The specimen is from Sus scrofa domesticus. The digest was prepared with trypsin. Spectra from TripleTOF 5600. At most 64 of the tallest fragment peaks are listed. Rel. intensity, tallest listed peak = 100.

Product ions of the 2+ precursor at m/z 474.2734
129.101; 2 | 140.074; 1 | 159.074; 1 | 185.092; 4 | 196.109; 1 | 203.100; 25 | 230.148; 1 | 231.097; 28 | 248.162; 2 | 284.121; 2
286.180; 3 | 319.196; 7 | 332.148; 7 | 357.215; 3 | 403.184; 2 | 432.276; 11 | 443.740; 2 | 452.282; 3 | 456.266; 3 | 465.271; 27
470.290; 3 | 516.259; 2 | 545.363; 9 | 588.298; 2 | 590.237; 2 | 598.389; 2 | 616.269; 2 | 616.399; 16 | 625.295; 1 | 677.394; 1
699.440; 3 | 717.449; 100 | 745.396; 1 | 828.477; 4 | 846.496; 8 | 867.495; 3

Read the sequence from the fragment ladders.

The precursor at m/z 474.2734, charge 2+, has a neutral mass of 946.532 Da.

Reading the y ions from the C-terminus, with water plus a proton (19.018) as the start:
y2 248.162: +229.144 = a mass that would fit K + T
y3 319.196: +71.034 = A
y4 432.276: +113.080 = L/I
y5 545.363: +113.087 = L/I
y6 616.399: +71.036 = A
y7 717.449: +101.050 = T
y8 846.496: +129.047 = E
MH+ minus the last y ion: 101.04 = T

Here is the b series, read from the N-terminus and starting from a proton (1.007):
b2 231.097: +230.090 = a mass that would fit E + T, or M + V
b3 332.148: +101.051 = T
b4 403.184: +71.036 = A
b5 516.259: +113.075 = L/I

These steps get as far as TETALLA[229.144], leaving the gaps open. L is written for L/I.

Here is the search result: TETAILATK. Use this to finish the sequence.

The gap of 229.144 is TK, calculated 229.143.
Whole peptide: calculated 946.534 Da, measured 946.532.

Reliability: confident
Fragment ions:
y1-H2O: 129.101
a2: 203.100
y2-H2O: 230.148
b2: 231.097
y2: 248.162
y3: 319.196
b3: 332.148
b4: 403.184
y4: 432.276
parent-H2O++: 465.271
b5: 516.259
y5: 545.363
y6-H2O: 598.389
y6: 616.399
y7-H2O: 699.440
y7: 717.449
y8-H2O: 828.477
y8: 846.496